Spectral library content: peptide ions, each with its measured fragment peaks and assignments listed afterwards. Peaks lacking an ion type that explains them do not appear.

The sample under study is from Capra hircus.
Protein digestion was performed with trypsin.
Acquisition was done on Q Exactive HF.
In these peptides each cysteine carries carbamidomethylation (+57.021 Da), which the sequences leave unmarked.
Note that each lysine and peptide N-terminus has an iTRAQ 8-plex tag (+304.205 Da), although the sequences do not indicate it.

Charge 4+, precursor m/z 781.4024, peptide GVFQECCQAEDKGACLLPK
101.071	12 <Q immonium>
102.055	6 <E immonium>
133.043	30 <C(cam) immonium>
274.687	38 <y2^2>
289.097	11 <int GAC>
305.209	24 <intact tag>
362.230	26 <b1>
433.308	14 <a2>
451.314	31 <y1>
461.299	51 <b2>
548.367	100 <y2>
580.374	8 <a3>
608.367	29 <b3>
661.458	4 <y3>
736.427	27 <b4>
865.468	25 <b5>
1025.505	13 <b6>
1031.005	5 <b12^2>
Estimated confidence: 0.99